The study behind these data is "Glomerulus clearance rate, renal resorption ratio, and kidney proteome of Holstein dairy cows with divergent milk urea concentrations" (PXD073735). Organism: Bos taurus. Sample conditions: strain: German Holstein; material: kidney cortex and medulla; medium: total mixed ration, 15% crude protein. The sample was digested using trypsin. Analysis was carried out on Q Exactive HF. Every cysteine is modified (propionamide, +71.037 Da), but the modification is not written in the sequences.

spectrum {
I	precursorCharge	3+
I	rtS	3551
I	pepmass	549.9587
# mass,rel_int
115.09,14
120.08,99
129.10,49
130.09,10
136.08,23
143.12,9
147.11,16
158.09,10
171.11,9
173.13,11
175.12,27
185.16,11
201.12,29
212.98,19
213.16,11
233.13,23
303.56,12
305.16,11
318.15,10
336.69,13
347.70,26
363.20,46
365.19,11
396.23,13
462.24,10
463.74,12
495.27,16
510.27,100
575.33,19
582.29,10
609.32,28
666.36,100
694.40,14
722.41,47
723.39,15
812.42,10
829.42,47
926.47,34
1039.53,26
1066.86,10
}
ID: FPIHNLPYGVFSTR
ID confidence: near certain
Close rivals: none
Theoretical neutral mass: 1646.8569 Da | Error: -1.6 ppm | Cleavages seen: 9 of 13 | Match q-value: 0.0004 | From protein: Fumarylacetoacetase (FAH, A5PKH3) | Residues: 12-25 | Taxon: Bos taurus | Observed mass: 1646.854 Da | Termini: one end was not made by the enzyme
Explained peaks: y6 (666.36); y4 (510.27); imm(F) (120.08); b6 (722.41); y7 (829.42); y3 (363.20); y8 (926.47); b5 (609.32); y1 (175.12); b9 (1039.53); imm(Y) (136.08); internal PIHNL (575.33); b4 (495.27); a6 (694.40); y8++ (463.74); b5++ (305.16); y1-NH3 (158.09); internal PYG (318.15); internal PIHN (462.24)